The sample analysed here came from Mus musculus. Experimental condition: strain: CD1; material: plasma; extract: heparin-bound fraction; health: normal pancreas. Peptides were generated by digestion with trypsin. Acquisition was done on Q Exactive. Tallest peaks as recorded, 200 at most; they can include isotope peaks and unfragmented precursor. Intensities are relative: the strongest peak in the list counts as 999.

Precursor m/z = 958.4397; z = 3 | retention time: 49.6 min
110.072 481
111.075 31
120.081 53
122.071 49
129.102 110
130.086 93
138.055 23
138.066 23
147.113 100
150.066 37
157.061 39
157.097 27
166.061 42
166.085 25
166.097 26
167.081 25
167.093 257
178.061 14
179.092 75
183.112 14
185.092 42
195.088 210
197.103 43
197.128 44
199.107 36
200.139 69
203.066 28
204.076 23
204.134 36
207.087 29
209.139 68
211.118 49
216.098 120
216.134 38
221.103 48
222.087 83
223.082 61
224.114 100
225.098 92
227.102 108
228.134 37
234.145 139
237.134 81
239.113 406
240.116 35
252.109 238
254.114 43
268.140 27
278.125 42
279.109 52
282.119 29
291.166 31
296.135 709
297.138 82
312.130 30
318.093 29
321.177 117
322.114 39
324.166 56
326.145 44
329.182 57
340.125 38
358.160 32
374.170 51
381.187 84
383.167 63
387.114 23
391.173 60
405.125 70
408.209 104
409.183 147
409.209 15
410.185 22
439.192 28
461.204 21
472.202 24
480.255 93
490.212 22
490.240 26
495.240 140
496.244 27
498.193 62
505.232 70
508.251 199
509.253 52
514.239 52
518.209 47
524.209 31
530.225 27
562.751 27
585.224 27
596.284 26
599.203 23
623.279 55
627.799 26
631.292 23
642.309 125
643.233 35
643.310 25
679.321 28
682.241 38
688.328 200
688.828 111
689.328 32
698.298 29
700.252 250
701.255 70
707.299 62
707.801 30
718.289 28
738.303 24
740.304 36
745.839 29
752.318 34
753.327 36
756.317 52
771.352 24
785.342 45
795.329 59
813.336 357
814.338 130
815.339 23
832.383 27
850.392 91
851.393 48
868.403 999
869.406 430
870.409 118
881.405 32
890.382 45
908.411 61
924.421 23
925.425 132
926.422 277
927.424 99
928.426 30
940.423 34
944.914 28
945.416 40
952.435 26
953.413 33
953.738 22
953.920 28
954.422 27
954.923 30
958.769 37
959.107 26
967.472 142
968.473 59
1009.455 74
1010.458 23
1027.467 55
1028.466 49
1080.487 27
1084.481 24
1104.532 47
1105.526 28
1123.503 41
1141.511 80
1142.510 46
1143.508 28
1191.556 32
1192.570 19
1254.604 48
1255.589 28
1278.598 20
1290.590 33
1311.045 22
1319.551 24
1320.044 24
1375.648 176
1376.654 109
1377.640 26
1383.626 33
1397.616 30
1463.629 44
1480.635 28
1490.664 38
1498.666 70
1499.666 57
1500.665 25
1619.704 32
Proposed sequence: [+57.0215]-THSDSDILTNIEDPSSHVPEFSSSSK 0.60; TH[+57.0215]SDSDILTNIEDPSSHVPEFSSSSK 0.15
The fragments leave the site open.
Fragment annotation, taking the likeliest candidate: imm(H) at 110.072; imm(H) isotope at 111.075; imm(F) at 120.081; y1-H2O at 129.102; y1-NH3 at 130.086; y1 at 147.113; int. PS-CO at 157.097; int. PS-H2O at 167.081; int. PS at 185.092; int. HS-CO at 197.103; int. VP at 197.128; int. PE-CO at 199.107; int. NI-CO at 200.139; int. SD at 203.066; int. HS-H2O at 207.087; int. HV-CO at 209.139; int. TN at 216.098; y2-H2O at 216.134; int. HS at 225.098; int. PE at 227.102; int. NI at 228.134; y2 at 234.145; int. HV at 237.134; a2 at 268.140; b2-H2O at 278.125; b2 at 296.135; b2 isotope at 297.138; int. SSH at 312.130; int. DSD at 318.093; y3 at 321.177; int. HSD-H2O at 322.114; int. SHV at 324.166; int. LTN at 329.182; int. HSD at 340.125; int. IED at 358.160; int. PEF at 374.170; b3 at 383.167; int. SDSD at 405.125; y4 at 408.209; int. PSSH at 409.183; y4 isotope at 409.209; int. PSSH isotope at 410.185; int. PEFS at 461.204; int. NIED at 472.202; y5 at 495.240; y5 isotope at 496.244; b4 at 498.193; b9-H2O++ at 505.232; int. PSSHV at 508.251; int. PSSHV isotope at 509.253; b9++ at 514.239; b10-NH3++ at 562.751; b5 at 585.224; y11++ at 596.284; b11++ at 627.799; y12-NH3++ at 631.292; y6 at 642.309; y6 isotope at 643.310; y13-H2O++ at 679.321; b6-H2O at 682.241; y13++ at 688.328; y13++ isotope at 688.828; y13++ 2nd isotope at 689.328; b6 at 700.252; b6 isotope at 701.255; y14++ at 745.839; y7 at 771.352; a7 at 785.342; b7-H2O at 795.329; b7 at 813.336; b7 isotope at 814.338; b7 2nd isotope at 815.339; y8-H2O at 850.392; y8-H2O isotope at 851.393; y8 at 868.403; y8 isotope at 869.406; y8 2nd isotope at 870.409; b8-H2O at 908.411; b8 at 926.422; b8 isotope at 927.424; b8 2nd isotope at 928.426; b17-H2O++ at 944.914; b17-NH3++ at 945.416; p-H2O+++ at 952.435; y9 at 967.472; y9 isotope at 968.473; b9-H2O at 1009.455; b9-H2O isotope at 1010.458; b9 at 1027.467; b9 isotope at 1028.466; y10 at 1104.532; y10 isotope at 1105.526; b10-H2O at 1123.503; b10 at 1141.511; b10 isotope at 1142.510; b10 2nd isotope at 1143.508; y11 at 1191.556; b11 at 1254.604; y12 at 1278.598; y13 at 1375.648; y13 isotope at 1376.654; b12 at 1383.626; y14 at 1490.664; b13 at 1498.666; b13 isotope at 1499.666; b13 2nd isotope at 1500.665; y15 at 1619.704